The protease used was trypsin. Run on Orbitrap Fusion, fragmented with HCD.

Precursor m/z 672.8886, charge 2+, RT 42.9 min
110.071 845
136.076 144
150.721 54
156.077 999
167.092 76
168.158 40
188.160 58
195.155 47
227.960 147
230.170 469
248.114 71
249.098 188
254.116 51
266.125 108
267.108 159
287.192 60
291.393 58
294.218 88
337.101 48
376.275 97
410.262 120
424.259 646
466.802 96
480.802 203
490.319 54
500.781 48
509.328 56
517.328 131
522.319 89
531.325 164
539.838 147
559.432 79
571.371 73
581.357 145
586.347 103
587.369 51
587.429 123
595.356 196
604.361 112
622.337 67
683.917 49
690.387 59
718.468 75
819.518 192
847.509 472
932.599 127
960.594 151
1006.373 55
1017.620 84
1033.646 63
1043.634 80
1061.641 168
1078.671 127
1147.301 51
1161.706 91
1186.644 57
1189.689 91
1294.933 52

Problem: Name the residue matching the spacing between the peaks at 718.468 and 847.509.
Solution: A difference of 129.041 is observed; it matches glutamate (E), residue mass 129.043.

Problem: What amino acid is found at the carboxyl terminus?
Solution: H (histidine).

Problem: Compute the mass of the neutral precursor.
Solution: The calculation (m/z − 1.00728) × 2 returns 1343.763 Da.

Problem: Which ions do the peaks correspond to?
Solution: y(1)+ +H = 156.08 | b(1)+ +[+229.1629]-K[+229.1629] = 587.43 | b(2)+ +M = 718.47 | b(3)+ +E = 847.51 | b(4)+ +I = 960.59 | b(4)++ = 480.80 | b(5)+ +T = 1061.64 | b(5)++ = 531.33 | b(6)++ +Q = 595.36 | y(2)-H2O+ = 266.13 | y(2)-NH3+ = 267.11 | b(5)-H2O+ = 1043.63 | b(5)-H2O++ = 522.32 | b(6)-H2O++ = 586.35 | a(1)+ = 559.43 | a(3)+ = 819.52 | a(4)+ = 932.60 | a(5)+ = 1033.65 | imm H = 110.07 | tag ion = 230.17

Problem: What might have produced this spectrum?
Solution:
1) [+229.1629]-K[+229.1629]MEITQH	99%

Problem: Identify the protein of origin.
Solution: Large ribosomal subunit protein eL43 (RpL37A, Q9VMU4), residues 28 to 34.

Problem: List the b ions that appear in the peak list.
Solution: b1, b2, b3, b4, b5 and b6.

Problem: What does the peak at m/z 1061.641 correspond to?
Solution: m/z 1061.641 is assigned as b(5)+, that is, the first 5 residues (KMEIT), charge 1+.